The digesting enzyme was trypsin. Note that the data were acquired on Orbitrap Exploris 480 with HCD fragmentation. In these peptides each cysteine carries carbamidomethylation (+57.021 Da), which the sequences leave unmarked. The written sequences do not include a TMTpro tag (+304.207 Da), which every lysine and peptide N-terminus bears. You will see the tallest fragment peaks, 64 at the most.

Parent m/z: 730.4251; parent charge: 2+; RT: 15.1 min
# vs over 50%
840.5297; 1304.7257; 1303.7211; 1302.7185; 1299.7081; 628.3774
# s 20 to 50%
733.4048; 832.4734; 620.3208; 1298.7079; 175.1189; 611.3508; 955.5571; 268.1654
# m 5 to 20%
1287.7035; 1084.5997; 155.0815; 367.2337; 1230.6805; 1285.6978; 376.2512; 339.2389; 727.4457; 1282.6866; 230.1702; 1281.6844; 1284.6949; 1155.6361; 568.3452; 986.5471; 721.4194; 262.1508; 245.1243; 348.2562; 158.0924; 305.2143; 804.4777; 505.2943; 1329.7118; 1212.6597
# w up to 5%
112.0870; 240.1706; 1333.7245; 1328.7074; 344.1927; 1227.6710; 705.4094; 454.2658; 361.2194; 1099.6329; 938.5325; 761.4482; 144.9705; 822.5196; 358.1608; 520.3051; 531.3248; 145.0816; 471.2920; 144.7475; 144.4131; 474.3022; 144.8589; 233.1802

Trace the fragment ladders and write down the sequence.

At charge 2+, a precursor m/z of 730.4251 gives a neutral mass of 1458.836 Da.

y series, read from the C-terminus, starting from water plus a proton (19.018):
y1 175.1189: +156.1011 = R
y2 262.1508: +87.0319 = S
y3 361.2194: +99.0686 = V
y4 474.3022: +113.0828 = L/I
y5 531.3248: +57.0226 = G
y6 628.3774: +97.0526 = P
y7 727.4457: +99.0683 = V
y8 840.5297: +113.0840 = L/I
y9 955.5571: +115.0274 = D
y10 1084.5997: +129.0426 = E
From the final y ion to the whole peptide (MH+): 375.24 = A with the terminal +304.21

Here is the b series, read from the N-terminus and starting from a proton (1.007):
b1 376.2512: +375.2439 = A with the terminal +304.21
b2 505.2943: +129.0431 = E
b3 620.3208: +115.0265 = D
b4 733.4048: +113.0840 = L/I
b5 832.4734: +99.0686 = V
b7 986.5471: +154.0737 = a gap consistent with G + P
b8 1099.6329: +113.0858 = L/I
Last b -> MH+ - H2O (whole peptide): 342.20 = a gap consistent with R + W

Match: AEDLVPGLVSR, calculated mass 1458.837 Da. Caveat: nothing in these steps tells L from I.

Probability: 0.99
Peak labels:
m/z 175.1189: y(1)
m/z 262.1508: y(2)
m/z 361.2194: y(3)
m/z 474.3022: y(4)
m/z 531.3248: y(5)
m/z 628.3774: y(6)
m/z 727.4457: y(7)
m/z 840.5297: y(8)
m/z 955.5571: y(9)
m/z 1084.5997: y(10)
m/z 376.2512: b(1)
m/z 505.2943: b(2)
m/z 620.3208: b(3)
m/z 733.4048: b(4)
m/z 832.4734: b(5)
m/z 986.5471: b(7)
m/z 1099.6329: b(8)
m/z 158.0924: y(1)-NH3
m/z 245.1243: y(2)-NH3
m/z 344.1927: y(3)-NH3
m/z 611.3508: y(6)-NH3
m/z 822.5196: y(8)-H2O
m/z 938.5325: y(9)-NH3
m/z 348.2562: a(1)
m/z 705.4094: a(4)
m/z 804.4777: a(5)
m/z 721.4194: precursor-H2O²⁺
m/z 155.0815: internal PG
m/z 268.1654: internal PGL
m/z 358.1608: internal EDL
m/z 367.2337: internal LVPG
m/z 454.2658: internal PGLVS
m/z 112.0870: imm R-NH3
m/z 305.2143: whole tag